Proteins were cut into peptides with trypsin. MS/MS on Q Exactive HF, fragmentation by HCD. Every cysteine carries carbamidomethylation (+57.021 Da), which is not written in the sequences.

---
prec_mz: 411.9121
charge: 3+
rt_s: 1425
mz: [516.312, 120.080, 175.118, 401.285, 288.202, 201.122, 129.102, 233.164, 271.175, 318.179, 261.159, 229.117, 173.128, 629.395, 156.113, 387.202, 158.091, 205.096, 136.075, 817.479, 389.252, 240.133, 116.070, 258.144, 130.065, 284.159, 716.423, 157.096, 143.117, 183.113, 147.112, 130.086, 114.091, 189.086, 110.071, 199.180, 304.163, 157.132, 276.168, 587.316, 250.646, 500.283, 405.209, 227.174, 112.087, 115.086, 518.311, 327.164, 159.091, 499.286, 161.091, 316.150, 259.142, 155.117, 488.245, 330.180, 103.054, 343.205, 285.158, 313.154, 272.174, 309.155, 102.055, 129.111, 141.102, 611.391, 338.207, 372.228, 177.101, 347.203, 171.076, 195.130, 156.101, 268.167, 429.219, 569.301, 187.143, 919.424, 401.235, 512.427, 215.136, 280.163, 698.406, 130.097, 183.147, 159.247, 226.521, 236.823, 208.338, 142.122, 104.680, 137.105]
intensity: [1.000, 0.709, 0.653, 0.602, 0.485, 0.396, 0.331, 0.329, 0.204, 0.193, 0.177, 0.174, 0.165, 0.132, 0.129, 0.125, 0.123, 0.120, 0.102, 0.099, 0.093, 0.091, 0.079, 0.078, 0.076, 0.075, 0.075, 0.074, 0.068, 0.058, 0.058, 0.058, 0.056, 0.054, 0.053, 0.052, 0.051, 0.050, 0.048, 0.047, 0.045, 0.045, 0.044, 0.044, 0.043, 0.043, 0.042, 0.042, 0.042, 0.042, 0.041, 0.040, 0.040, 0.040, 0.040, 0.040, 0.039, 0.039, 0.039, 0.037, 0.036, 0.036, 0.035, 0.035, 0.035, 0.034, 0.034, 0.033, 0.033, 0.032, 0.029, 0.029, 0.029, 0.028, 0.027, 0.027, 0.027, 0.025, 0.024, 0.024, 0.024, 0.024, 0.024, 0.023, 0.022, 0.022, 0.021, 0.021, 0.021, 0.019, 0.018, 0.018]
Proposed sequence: LFGVTSLDIIR
How sure: near certain
Elemental formula: C57H96N14O16; Error: +1.3 ppm; Explained intensity: 75%; Order taken from the database: L1-F2
Peak assignments:
112.087  immonium R-NH3
120.080  immonium F
129.102  internal GV-CO
157.096  internal GV
158.091  y1-NH3
161.091  internal TS-CO
171.076  internal TS-H2O
173.128  internal VT-CO
175.118  y1
177.101  internal FG-CO
183.113  internal VT-H2O
189.086  internal TS
199.180  internal II-CO
201.122  internal VT
205.096  internal FG
227.174  internal II
229.117  internal LD
233.164  a2
240.133  internal GVT-H2O
258.144  internal GVT
261.159  b2
271.175  y2-NH3
288.202  y2
304.163  internal FGV
316.150  internal SLD
318.179  b3
401.235  internal VTSL
401.285  y3
405.209  internal FGVT
499.286  y4-NH3
500.283  b5-H2O
516.312  y4
587.316  b6-H2O
611.391  y5-H2O
629.395  y5
716.423  y6
817.479  y7